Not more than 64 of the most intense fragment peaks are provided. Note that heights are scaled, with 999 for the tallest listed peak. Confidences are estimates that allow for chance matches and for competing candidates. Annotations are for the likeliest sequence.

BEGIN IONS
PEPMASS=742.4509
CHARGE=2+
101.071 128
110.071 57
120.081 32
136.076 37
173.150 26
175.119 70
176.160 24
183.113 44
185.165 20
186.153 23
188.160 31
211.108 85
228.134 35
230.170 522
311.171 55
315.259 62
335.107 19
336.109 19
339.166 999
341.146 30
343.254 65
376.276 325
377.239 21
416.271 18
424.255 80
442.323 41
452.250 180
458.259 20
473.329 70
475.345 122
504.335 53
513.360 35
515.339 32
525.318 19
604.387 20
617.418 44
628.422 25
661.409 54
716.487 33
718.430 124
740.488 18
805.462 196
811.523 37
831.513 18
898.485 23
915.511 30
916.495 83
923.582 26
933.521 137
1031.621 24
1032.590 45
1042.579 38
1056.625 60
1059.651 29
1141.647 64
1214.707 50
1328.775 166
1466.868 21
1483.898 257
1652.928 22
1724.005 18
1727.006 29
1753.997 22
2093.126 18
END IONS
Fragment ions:
mz,ion
175.119,y1 +R
1042.579,y9
1141.647,y10 +V
343.254,b1 +[+229.1629]-I
442.323,b2 +V
513.360,b3 +A
740.488,b5 +LN
811.523,b6 +A
525.318,b8^2 +HT
1031.621,b8-H2O
315.259,a1
1483.898,p
110.071,imm H
120.081,imm F
230.170,tag ion
ID: [+229.1629]-IVALNAHTFLR (confidence 90%)
Mods: a TMT 6/10/11-plex tag on the N-terminus
Chemical formula: C66[13C]4H115N18[15N]O16
Matched intensity: 26%
Cleavages seen: 7 of 10
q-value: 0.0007
Residues the ladder does not order: L4-N5, H7-T8, F9-L10

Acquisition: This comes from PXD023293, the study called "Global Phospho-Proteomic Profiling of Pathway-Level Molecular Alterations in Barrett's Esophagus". The specimen is from Homo sapiens. Conditions of this sample: material: esophageal biopsy; multiplexed: Barrett's esophagus, paired adjacent normal and non-Barrett's control biopsies. The protease here was trypsin. Source instrument: Q Exactive HF-X. Multiply charged fragments may be listed at their singly charged m/z, since the data were charge-deconvoluted.